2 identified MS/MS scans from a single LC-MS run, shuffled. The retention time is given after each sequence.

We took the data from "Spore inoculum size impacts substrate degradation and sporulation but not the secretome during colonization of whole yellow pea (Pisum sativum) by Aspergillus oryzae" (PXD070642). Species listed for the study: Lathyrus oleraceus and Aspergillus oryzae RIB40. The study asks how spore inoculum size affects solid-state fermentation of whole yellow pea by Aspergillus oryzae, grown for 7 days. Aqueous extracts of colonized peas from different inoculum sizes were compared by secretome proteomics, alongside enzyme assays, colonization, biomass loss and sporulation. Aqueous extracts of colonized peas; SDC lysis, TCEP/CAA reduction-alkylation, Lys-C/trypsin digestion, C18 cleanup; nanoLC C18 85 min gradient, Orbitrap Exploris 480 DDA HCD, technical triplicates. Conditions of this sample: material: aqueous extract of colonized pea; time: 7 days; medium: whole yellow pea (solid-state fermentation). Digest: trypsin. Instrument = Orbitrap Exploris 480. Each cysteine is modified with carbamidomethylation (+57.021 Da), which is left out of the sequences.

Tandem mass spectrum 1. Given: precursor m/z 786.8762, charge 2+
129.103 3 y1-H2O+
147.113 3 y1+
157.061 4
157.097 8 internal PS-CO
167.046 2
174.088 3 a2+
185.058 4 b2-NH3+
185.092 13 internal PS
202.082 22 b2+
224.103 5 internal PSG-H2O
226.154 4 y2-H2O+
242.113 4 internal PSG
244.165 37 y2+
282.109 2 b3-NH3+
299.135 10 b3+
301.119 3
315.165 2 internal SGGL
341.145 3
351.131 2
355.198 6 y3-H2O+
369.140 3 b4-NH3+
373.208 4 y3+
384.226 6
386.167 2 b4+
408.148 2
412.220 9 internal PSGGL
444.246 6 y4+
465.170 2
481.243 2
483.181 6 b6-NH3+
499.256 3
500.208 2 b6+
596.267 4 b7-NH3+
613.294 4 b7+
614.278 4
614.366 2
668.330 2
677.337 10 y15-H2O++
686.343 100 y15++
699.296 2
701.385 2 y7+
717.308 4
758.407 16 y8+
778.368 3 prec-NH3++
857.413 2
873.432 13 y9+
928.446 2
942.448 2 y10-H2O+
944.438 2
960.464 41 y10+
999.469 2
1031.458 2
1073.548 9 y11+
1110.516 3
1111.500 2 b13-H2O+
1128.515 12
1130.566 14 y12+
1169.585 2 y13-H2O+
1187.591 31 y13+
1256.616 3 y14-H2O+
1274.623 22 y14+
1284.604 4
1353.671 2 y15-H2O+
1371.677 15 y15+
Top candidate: SNPSGGLSDGSGLAEPK
Confidence in the match: high
RT: 46.0 min

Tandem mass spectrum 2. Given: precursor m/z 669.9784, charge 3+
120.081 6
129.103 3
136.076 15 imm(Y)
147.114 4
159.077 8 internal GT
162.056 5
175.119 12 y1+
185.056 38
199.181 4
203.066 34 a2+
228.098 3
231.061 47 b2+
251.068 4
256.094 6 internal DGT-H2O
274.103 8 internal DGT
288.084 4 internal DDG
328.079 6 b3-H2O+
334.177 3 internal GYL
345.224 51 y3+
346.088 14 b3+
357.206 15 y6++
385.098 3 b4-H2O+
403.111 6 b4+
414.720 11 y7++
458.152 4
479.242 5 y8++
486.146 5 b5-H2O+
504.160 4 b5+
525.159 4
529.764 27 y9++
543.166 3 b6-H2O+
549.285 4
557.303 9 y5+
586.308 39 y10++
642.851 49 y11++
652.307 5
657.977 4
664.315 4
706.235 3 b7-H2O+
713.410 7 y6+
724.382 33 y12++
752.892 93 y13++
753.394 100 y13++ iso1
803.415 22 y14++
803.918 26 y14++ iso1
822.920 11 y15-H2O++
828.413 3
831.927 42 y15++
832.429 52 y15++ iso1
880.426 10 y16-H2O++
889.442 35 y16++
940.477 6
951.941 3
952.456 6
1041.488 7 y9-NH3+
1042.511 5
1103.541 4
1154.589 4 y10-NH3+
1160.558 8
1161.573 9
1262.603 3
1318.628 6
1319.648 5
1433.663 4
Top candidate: DDDGTGYLLTEDRPN(deam)GLR
Confidence in the match: high
RT: 51.5 min